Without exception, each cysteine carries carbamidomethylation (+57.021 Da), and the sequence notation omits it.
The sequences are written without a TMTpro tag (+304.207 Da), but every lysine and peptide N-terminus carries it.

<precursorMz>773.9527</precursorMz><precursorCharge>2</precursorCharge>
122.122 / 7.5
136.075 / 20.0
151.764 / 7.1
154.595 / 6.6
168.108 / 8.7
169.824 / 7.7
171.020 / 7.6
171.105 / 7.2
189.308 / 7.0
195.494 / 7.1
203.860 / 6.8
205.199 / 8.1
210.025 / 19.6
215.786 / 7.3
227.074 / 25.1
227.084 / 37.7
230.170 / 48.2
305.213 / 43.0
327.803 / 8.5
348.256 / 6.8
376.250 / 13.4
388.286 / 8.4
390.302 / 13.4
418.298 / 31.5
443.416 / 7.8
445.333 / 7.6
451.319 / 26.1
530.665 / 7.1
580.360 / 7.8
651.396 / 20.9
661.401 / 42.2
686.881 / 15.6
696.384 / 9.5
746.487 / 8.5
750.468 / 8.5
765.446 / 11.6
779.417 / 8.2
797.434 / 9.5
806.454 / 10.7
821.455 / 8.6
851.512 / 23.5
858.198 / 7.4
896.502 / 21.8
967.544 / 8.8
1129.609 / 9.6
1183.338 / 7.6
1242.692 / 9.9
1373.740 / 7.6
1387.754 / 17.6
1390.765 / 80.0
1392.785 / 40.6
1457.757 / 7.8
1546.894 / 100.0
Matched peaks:
451.32 → y1+ +K
580.36 → y2+ +E
651.40 → y3+ +A
750.47 → y4+ +V
851.51 → y5+ +T
1129.61 → y7+ +YD
418.30 → b1+ +L
696.38 → b3+ +YD
797.43 → b4+ +T
896.50 → b5+ +V
967.54 → b6+ +A
779.42 → b4-H2O+
390.30 → a1+
765.45 → parent-NH3++
1546.89 → parent+
136.08 → Y immonium
305.21 → intact tag
Candidate: LYDTVAEK (secure, 99%)
Elemental formula: C58[13C]14H117N11[15N]4O21
Calculated monoisotopic mass: 1545.8900 Da
Backbone bonds with an ion: 6 of 7
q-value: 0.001
Neutral mass: 1545.891 Da
Order taken from the database: Y2-D3

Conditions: Enzyme used for proteolysis: trypsin. What were the spectra measured on? Orbitrap Exploris 480. The peak lists were processed by MaxQuant, which moves fragments of known charge to their 1+ m/z.